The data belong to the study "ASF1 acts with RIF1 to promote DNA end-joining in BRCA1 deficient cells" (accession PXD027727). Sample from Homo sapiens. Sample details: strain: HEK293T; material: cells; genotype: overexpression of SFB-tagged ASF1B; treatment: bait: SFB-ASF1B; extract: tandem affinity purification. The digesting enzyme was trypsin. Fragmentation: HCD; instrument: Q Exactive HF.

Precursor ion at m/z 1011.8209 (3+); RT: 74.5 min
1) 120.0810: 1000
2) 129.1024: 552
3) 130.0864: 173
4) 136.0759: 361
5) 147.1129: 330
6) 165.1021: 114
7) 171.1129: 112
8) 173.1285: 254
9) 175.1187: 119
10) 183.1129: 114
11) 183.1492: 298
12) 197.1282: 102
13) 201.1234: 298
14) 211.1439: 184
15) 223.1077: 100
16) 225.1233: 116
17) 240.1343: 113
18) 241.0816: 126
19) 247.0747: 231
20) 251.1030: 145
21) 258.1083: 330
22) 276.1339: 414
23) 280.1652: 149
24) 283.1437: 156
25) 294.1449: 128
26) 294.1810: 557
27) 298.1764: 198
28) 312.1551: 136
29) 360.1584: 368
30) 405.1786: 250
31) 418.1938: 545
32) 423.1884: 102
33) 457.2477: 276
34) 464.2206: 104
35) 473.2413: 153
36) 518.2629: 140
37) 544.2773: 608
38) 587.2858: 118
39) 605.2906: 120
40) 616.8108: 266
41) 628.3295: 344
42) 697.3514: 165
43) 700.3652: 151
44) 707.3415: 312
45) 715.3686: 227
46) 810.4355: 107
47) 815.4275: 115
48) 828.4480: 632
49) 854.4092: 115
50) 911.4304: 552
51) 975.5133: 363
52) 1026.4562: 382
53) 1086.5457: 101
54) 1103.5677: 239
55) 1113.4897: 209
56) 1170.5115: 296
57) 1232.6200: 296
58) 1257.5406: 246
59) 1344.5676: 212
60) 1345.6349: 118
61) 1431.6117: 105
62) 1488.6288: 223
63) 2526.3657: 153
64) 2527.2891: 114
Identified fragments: 147.1129 is y1 +K, 294.1810 is y2 +F, 457.2477 is y3 +Y, 544.2773 is y4 +S, 707.3415 is y5 +Y, 854.4092 is y6 +F, 911.4304 is y7 +G, 1026.4562 is y8 +N[Deamidated], 1113.4897 is y9 +S, 1170.5115 is y10 +G, 1257.5406 is y11 +S, 1344.5676 is y12 +S, 1431.6117 is y13 +S, 1488.6288 is y14 +G, 418.1938 is b4, 628.3295 is b6 +PL, 715.3686 is b7 +S, 828.4480 is b8 +L, 975.5133 is b9 +F, 1103.5677 is b10 +Q, 1232.6200 is b11 +E, 616.8108 is b11++, 129.1024 is y1-H2O, 130.0864 is y1-NH3, 697.3514 is b7-H2O, 810.4355 is b8-H2O, 1086.5457 is b10-NH3, 171.1129 is internal LG, 173.1285 is internal LS-CO, 183.1129 is internal LS-H2O, 183.1492 is internal PL-CO, 201.1234 is internal LS, 211.1439 is internal PL, 223.1077 is internal YS-CO, 251.1030 is internal YS, 258.1083 is internal QE, 276.1339 is internal FQ, 280.1652 is internal PLS-H2O, 298.1764 is internal PLS, 405.1786 is internal FQE, 518.2629 is internal LFQE, 120.0810 is imm(F), 136.0759 is imm(Y)
Candidates, best first:
1) KSSDPLSLFQELSLGSSSGSN[Deamidated]GFYSYFK: almost certain, 99%
Chemical formula: C137H201N31O47 | Calculated mass: 3032.4291 Da | Explained intensity: 81% | Bonds covered: 21 of 27 | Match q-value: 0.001 | Source protein: Probable helicase with zinc finger domain (HELZ, P42694) | Location: 1915-1942 | Precursor neutral mass: 3032.441 Da